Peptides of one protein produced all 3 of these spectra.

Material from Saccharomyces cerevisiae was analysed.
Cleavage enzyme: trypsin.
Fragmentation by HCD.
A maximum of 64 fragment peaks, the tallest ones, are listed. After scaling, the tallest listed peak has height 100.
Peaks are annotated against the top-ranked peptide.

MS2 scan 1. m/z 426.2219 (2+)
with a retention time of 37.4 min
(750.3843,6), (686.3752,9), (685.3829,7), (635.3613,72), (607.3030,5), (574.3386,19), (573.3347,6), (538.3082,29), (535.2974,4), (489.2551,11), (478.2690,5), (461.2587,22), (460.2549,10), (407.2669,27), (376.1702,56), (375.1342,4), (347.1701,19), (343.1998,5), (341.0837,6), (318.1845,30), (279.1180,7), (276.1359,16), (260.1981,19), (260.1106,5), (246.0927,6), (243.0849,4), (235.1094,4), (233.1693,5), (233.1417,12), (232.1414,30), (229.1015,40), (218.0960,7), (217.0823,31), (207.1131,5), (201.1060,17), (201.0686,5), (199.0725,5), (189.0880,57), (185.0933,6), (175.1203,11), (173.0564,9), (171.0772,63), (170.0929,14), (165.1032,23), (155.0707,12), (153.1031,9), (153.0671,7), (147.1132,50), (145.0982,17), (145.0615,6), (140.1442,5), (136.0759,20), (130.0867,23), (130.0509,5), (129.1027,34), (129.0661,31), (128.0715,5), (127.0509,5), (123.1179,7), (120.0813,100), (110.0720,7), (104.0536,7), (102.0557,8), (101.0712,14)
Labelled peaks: y1 +K (147.11) | y2 +L (260.20) | y3 +F (407.27) | y4 +M (538.31) | y5 +P (635.36) | y5++ (318.18) | y6 +D (750.38) | b2 +TD (217.08) | y1-H2O (129.10) | y1-NH3 (130.09) | b2-H2O (199.07) | a2 (189.09) | internal PM-CO (201.11) | internal PM (229.10) | internal MF (279.12) | internal PMF (376.17) | internal PMFL (489.26) | imm. M (104.05) | imm. F (120.08)
Top hit: TDPMFLK
Assignment confidence: confident

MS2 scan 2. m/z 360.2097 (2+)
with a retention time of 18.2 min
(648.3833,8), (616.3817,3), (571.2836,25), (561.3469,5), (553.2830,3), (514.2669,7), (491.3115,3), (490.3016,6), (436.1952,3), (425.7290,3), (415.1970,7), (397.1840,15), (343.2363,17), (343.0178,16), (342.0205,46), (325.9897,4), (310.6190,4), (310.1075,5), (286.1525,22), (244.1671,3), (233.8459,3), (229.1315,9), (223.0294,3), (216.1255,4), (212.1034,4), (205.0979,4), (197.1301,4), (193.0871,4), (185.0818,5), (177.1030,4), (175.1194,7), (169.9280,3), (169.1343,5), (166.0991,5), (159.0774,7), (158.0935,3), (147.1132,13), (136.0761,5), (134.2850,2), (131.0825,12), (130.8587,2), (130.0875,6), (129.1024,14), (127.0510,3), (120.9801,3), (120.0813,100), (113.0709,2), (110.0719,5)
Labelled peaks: y1 +K (147.11) | y3 +PV (343.24) | y4 +F (490.30) | y5 +A (561.35) | y6 +S (648.38) | b2 +AS (159.08) | y1-H2O (129.10) | y1-NH3 (130.09) | b3-H2O (212.10) | a2 (131.08) | imm. F (120.08)
Top hit: ASAFPVK
Assignment confidence: confident

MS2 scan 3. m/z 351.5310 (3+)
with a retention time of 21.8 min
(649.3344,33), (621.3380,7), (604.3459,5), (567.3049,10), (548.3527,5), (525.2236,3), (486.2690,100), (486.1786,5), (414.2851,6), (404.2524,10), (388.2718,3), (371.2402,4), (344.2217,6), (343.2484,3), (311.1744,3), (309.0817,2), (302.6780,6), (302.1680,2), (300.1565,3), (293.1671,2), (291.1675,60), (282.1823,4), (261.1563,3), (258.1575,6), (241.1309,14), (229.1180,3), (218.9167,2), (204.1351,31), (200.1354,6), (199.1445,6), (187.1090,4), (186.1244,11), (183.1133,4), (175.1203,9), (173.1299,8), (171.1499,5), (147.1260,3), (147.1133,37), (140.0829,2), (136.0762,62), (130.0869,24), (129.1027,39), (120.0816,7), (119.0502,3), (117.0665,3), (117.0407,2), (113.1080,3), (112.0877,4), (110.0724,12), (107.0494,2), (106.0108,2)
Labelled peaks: y1 +K (147.11) | y2 +G (204.14) | y3 +S (291.17) | y4 +L (404.25) | b2 +TR (258.16) | b3 +L (371.24) | b3++ (186.12) | b4 +D (486.27) | b5 +Y (649.33) | y1-H2O (129.10) | y1-NH3 (130.09) | y2-NH3 (187.11) | b2-NH3 (241.13) | a3 (343.25) | a5 (621.34) | internal LD (229.12) | imm. R-NH3 (112.09) | imm. Y (136.08)
Top hit: TRLDYLSGK
Assignment confidence: confident

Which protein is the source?
Mitochondrial escape protein 2 (YME2, P32843).

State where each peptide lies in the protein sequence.
ASAFPVK (178-184), TDPMFLK (421-427), TRLDYLSGK (822-830).

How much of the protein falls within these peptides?
The covered part amounts to 23 of 850 residues (3%).